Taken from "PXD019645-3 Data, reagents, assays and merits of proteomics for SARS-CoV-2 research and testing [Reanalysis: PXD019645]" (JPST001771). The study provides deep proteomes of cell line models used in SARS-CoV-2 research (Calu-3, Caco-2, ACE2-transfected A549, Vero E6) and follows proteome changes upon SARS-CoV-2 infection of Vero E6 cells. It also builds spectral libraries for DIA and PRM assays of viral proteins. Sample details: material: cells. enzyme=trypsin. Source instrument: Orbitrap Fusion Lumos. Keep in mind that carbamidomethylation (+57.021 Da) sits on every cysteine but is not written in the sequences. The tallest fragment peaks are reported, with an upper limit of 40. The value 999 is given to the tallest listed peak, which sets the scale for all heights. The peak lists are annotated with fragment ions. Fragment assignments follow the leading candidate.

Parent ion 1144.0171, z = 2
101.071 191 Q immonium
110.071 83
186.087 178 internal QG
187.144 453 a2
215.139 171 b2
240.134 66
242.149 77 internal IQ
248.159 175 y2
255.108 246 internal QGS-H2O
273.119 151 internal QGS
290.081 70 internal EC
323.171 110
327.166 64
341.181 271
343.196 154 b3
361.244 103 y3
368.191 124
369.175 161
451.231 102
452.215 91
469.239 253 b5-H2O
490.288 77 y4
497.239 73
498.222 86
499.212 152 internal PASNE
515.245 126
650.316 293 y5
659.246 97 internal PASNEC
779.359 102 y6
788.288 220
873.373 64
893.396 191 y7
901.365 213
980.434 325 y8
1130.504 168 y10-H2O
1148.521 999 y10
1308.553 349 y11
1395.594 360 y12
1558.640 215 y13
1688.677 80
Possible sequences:
* TIQGSIEYSCPASNECEITK (confidence 0.99)
Molecular formula: C94H151N25O37S2 | Precursor mass error: +2.3 ppm | Share of listed intensity explained: 74% | Cleavages seen: 13 of 19 | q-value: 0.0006 | Neutral mass: 2286.020 Da | Residues whose order the peaks leave open: T1-I2, G4-E7, P11-A12, T19-K20